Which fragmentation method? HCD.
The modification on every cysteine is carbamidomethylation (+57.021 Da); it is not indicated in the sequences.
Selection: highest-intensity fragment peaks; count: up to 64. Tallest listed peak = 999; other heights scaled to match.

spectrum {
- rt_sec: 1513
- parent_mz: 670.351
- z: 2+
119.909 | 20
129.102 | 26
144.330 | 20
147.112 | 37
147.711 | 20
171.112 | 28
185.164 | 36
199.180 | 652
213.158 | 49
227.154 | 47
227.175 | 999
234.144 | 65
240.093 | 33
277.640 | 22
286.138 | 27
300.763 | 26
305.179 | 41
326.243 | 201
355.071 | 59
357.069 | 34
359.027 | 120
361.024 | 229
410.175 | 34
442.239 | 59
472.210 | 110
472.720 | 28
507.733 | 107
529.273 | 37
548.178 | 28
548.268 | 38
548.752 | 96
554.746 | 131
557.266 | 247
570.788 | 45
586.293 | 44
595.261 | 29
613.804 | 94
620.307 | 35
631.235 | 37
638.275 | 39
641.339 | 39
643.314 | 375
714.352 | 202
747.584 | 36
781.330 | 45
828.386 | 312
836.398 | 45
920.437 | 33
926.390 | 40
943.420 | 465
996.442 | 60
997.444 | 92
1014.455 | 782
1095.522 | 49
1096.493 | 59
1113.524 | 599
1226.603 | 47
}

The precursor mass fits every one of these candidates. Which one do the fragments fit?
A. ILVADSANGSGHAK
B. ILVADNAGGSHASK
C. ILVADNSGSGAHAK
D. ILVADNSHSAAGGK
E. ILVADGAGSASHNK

B - ILVADNAGGSHASK. Matched fragment ions of the b and y series: 12 for A, 19 for B, 13 for C, 13 for D and 13 for E.

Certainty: 0.99
What each peak is:
- y1-H2O, 129.102
- y1, 147.112
- int(VA), 171.112
- int(LV-CO), 185.164
- a2, 199.180
- int(LV), 213.158
- b2, 227.175
- y2, 234.144
- int(VAD), 286.138
- y3, 305.179
- b3, 326.243
- y4, 442.239
- y10++, 472.210
- y11++, 507.733
- y5, 529.273
- y12-H2O++, 548.268
- y12-NH3++, 548.752
- y12++, 557.266
- y6, 586.293
- y13++, 613.804
- y7, 643.314
- y8, 714.352
- y9, 828.386
- y10-NH3, 926.390
- y10, 943.420
- y11-H2O, 996.442
- y11, 1014.455
- y12-H2O, 1095.522
- y12-NH3, 1096.493
- y12, 1113.524
- y13, 1226.603